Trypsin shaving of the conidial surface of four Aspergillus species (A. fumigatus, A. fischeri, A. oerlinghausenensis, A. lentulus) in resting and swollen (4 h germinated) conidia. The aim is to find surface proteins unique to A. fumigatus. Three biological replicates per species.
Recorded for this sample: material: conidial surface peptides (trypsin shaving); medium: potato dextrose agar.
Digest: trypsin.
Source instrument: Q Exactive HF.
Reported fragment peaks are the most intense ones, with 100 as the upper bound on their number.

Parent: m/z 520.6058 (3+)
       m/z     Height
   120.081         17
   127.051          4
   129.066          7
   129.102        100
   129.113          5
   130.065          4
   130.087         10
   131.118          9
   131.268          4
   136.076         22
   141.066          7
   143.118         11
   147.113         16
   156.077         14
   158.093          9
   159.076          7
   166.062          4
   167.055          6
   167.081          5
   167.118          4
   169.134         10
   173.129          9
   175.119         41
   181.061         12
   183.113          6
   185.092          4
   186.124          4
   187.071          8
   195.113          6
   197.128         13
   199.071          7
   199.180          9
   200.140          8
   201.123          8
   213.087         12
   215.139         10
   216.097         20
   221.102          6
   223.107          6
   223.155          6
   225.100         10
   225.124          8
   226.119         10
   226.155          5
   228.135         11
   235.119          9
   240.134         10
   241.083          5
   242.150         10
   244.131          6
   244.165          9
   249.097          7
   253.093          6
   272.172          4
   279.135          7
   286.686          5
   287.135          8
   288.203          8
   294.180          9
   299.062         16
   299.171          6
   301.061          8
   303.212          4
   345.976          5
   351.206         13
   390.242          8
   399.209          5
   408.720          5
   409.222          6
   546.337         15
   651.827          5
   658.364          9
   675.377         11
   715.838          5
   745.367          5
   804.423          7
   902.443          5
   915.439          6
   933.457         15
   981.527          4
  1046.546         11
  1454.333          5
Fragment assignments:
- 129.113: imm(R)
- 158.093: y1-NH3
- 175.119: y1
- 199.071: b2-NH3
- 216.097: b2
- 226.119: int(GVS-H2O)
- 244.131: int(GVS)
- 287.135: b3
- 299.171: int(QAV)
- 303.212: y2
- 390.242: y3
- 546.337: y5
- 675.377: y6
- 804.423: y7
- 915.439: y8-H2O
- 933.457: y8
- 1046.546: y9
Possible sequences:
1) SQAVQLEEEGVSKR, 99%
Modified residues: none; Explained intensity: 24%; Backbone bonds with an ion: 10 of 13; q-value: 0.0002; Observed mass: 1558.796 Da